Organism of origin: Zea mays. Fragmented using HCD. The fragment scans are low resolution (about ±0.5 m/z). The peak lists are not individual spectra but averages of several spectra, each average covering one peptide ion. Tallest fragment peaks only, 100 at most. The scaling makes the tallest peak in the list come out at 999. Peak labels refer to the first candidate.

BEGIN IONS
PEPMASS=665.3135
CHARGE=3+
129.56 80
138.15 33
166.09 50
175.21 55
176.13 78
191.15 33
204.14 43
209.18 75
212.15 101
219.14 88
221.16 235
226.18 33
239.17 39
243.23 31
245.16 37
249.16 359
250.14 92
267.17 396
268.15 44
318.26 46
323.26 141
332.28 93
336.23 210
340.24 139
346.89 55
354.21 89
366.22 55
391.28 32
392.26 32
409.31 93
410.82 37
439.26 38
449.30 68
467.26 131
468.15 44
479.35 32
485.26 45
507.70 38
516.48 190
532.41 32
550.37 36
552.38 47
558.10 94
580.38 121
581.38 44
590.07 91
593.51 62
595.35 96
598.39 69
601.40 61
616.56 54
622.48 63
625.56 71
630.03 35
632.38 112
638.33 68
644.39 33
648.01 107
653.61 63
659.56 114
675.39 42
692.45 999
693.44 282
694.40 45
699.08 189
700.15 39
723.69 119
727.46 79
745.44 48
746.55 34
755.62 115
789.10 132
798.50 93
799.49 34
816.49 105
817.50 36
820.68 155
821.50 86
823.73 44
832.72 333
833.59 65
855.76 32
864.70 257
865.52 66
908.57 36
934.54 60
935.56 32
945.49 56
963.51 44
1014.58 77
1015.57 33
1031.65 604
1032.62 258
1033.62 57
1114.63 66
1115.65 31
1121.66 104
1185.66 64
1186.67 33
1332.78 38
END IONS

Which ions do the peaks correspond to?
175.21 → y1
239.17 → a2
243.23 → b4 2+
249.16 → b2-H2O
267.17 → b2
336.23 → b3-H2O
354.21 → b3
391.28 → y3-H2O
409.31 → y3
410.82 → y7 2+
467.26 → b4-H2O
468.15 → b4-H2O isotope
485.26 → b4
516.48 → y9 2+
580.38 → b5-H2O
581.38 → b5-H2O isotope
590.07 → y10 2+
595.35 → y5
598.39 → b5
625.56 → y11 2+
659.56 → precursor-H2O 3+
675.39 → y6-NH3
692.45 → y6
693.44 → y6 isotope
699.08 → y12 2+
727.46 → b6-H2O
745.44 → b6
755.62 → y13 2+
798.50 → b7-H2O
799.49 → b7-H2O isotope
816.49 → b7
817.50 → b7 isotope
820.68 → y7
821.50 → y7 isotope
864.70 → y15 2+
934.54 → y8
935.56 → y8 isotope
945.49 → b8-H2O
963.51 → b8
1031.65 → y9
1032.62 → y9 isotope

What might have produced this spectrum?
EHSMIFAM[Oxidation]PNKPGEFSR
Estimated confidence: 0.99

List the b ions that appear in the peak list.
b2, b3, b4, b5, b6, b7 and b8.

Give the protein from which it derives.
15-cis-phytoene desaturase, chloroplastic/chromoplastic (PDS1, P49086), residues 177 to 193.